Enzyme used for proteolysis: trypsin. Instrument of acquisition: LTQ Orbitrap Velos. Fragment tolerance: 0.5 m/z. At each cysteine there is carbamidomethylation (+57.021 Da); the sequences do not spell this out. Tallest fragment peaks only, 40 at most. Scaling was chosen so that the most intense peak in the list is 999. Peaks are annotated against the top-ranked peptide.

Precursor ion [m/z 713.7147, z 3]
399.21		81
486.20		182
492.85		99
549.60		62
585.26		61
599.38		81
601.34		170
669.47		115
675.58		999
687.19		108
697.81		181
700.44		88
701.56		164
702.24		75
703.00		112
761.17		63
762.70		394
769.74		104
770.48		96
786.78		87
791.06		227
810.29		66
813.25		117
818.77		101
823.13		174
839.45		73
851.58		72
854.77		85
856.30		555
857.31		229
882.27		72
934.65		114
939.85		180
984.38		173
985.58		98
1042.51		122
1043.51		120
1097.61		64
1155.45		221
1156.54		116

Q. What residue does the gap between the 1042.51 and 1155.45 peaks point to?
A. It works out to 112.94, which fits leucine or isoleucine (L/I) (residue mass 113.08).

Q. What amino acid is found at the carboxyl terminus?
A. That is arginine (R).

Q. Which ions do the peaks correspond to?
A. 399.21 [y3], 486.20 [y4 or b4], 492.85 [y8^2], 549.60 [y9^2], 599.38 [y5], 601.34 [b5], 675.58 [y18^3], 697.81 [b13-H2O^2], 700.44 [b6], 769.74 [y14^2], 813.25 [b7], 839.45 [y7-NH3], 856.30 [y7], 857.31 [y7+i], 882.27 [b8-H2O], 934.65 [y17^2], 939.85 [b17^2], 984.38 [y8], 1042.51 [b10], 1097.61 [y9], 1155.45 [b11], 1156.54 [b11+i]

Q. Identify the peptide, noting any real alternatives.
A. {"DRDVDVLSAALKEQLSHSR": 0.99}

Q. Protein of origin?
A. Mitochondrial potassium channel (CCDC51, Q96ER9), residues 293 to 311.

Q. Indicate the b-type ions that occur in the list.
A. b5, b6, b7, b10, b11 and b17.

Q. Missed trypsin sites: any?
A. 2, on the C-terminal side of R2 and K12.

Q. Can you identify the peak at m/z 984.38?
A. What appears at m/z 984.38 is y8, namely the last 8 residues (KEQLSHSR), charge 1+.